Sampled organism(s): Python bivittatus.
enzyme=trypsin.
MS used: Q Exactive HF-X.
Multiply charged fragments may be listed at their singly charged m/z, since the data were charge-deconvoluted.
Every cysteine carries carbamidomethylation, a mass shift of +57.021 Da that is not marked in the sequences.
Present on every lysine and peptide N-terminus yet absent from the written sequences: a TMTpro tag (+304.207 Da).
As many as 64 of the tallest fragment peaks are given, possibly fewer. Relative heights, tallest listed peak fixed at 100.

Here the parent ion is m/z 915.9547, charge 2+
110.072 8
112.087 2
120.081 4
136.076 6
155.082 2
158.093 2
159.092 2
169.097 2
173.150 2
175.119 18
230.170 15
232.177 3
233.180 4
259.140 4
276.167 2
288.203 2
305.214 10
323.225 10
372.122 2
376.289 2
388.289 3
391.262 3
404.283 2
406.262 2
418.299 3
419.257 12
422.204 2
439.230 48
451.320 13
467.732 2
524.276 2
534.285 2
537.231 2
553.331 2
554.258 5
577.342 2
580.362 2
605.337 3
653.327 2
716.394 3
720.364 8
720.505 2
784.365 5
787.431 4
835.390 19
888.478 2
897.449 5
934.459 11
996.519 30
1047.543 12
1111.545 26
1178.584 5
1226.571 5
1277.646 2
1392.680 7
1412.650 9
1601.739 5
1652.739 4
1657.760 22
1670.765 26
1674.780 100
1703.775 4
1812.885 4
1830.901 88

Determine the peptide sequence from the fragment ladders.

With m/z 915.9547 and charge 2+, the precursor has a neutral mass of 1829.895 Da.

y ions, from the C-terminus, starting at water plus a proton (19.018):
y1 175.119: +156.101 = R
y2 276.167: +101.048 = T
y3 439.230: +163.063 = Y
y4 554.258: +115.028 = D
y5 653.327: +99.069 = V
y6 784.365: +131.038 = M
y7 897.449: +113.084 = L/I
y8 996.519: +99.070 = V
y9 1111.545: +115.026 = D
y10 1226.571: +115.026 = D
y11 1412.650: +186.079 = W
Gap between the last y ion and the whole peptide (MH+): 418.25 = N with the terminal +304.21

From a start of one proton (1.007), the b ions read from the N-terminal end:
b1 419.257: +418.250 = N with the terminal +304.21
b2 605.337: +186.080 = W
b3 720.364: +115.027 = D
b4 835.390: +115.026 = D
b5 934.459: +99.069 = V
b6 1047.543: +113.084 = L/I
b7 1178.584: +131.041 = M
b8 1277.646: +99.062 = V
b9 1392.680: +115.034 = D
Last b ion to MH+ minus water: 420.21 = a gap that this step does not resolve

The peptide matched here is NWDDVLMVDYTR; its mass is calculated as 1829.894 Da. The mass differences alone cannot distinguish L from I.

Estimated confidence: very high, 99%
Assignments: 112.087 [imm R-NH3], 136.076 [imm Y], 158.093 [y1-NH3], 159.092 [imm W], 175.119 [y1], 259.140 [y2-NH3], 276.167 [y2], 305.214 [cleaved tag], 391.262 [a1], 419.257 [b1], 422.204 [y3-NH3], 439.230 [y3], 537.231 [y4-NH3], 554.258 [y4], 577.342 [a2], 605.337 [b2], 653.327 [y5], 720.364 [b3], 784.365 [y6], 835.390 [b4], 897.449 [y7], 934.459 [b5], 996.519 [y8], 1047.543 [b6], 1111.545 [y9], 1178.584 [b7], 1226.571 [y10], 1277.646 [b8], 1392.680 [b9], 1412.650 [y11], 1830.901 [p]